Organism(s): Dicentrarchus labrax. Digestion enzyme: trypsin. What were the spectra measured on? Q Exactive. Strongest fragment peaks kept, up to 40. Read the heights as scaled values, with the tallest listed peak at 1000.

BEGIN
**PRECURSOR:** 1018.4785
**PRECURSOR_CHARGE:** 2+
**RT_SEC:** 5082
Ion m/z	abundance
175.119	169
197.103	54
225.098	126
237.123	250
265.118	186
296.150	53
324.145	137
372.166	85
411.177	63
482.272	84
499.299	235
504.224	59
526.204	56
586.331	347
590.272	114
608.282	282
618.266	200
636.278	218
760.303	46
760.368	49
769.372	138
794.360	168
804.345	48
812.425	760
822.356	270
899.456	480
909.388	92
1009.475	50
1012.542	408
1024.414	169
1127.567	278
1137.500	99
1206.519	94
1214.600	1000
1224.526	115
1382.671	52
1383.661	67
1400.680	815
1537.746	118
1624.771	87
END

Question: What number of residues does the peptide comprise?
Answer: Residues: 17.

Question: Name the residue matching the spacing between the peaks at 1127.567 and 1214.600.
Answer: A gap of 87.033 fits serine (S), residue mass 87.032.

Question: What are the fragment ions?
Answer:
| m/z | ion |
|---|---|
| 175.119 | y1+ |
| 499.299 | y4+ |
| 586.331 | y5+ |
| 812.425 | y7+ |
| 899.456 | y8+ |
| 1012.542 | y9+ |
| 1127.567 | y10+ |
| 1214.600 | y11+ |
| 1400.680 | y12+ |
| 1537.746 | y13+ |
| 769.372 | y13++ |
| 1624.771 | y14+ |
| 265.118 | b2+ |
| 636.278 | b5+ |
| 822.356 | b6+ |
| 909.388 | b7+ |
| 1024.414 | b8+ |
| 1137.500 | b9+ |
| 1224.526 | b10+ |
| 482.272 | y4-NH3+ |
| 1382.671 | y12-H2O+ |
| 1383.661 | y12-NH3+ |
| 760.368 | y13-H2O++ |
| 618.266 | b5-H2O+ |
| 804.345 | b6-H2O+ |
| 1206.519 | b10-H2O+ |
| 237.123 | a2+ |
| 608.282 | a5+ |
| 794.360 | a6+ |
| 1009.475 | precursor-H2O++ |
| 197.103 | internal SH-CO |
| 225.098 | internal SH |
| 296.150 | internal HW-CO |
| 324.145 | internal HW |
| 372.166 | internal FSH |
| 411.177 | internal SHW |
| 526.204 | internal HWSD |

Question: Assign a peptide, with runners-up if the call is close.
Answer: {"TYFSHWSDLSPESPQVR": "high"}

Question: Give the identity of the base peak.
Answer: m/z 1214.600 is due to y11+, that is, the last 11 residues (SDLSPESPQVR), charge 1+.

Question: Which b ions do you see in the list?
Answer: b2, b5, b6, b7, b8, b9 and b10.

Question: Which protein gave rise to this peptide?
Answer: Globin domain-containing protein (LOC127357144, A0A8P4KR17), residues 56 to 72.